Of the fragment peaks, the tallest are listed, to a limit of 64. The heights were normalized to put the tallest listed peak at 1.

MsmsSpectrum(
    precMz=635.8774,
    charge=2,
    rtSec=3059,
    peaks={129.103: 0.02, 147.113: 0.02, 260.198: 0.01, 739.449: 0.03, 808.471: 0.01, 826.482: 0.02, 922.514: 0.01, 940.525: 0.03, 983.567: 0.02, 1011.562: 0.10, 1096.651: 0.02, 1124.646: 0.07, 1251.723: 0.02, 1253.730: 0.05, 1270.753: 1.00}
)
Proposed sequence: RINEILSNALK
P(correct): 99%
PTMs: none
Formula: C55H99N17O17
Precursor error: -0.2 ppm
Explained intensity: 95%
Bonds covered: 5 of 10
Source protein: Heterogeneous nuclear ribonucleoprotein M (HNRNPM, P52272)
Organism: Homo sapiens
Measured neutral mass: 1269.740 Da
Order taken from the database: R1-L6
Marked peaks:
y1-H2O	129.103
y1	147.113
y2	260.198
b6	739.449
b7-H2O	808.471
b7	826.482
b8-H2O	922.514
b8	940.525
a9	983.567
b9	1011.562
a10	1096.651
b10	1124.646
precursor	1270.753

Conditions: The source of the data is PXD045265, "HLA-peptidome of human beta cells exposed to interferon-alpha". This sample is of Homo sapiens origin. Sample conditions: strain: ECN90 beta-cell line; material: pancreatic beta cells; treatment: interferon-alpha; fraction: even HPLC fractions pool. Keep in mind that nobody digested this sample with a protease before measuring it. The spectra were recorded on Q Exactive HF.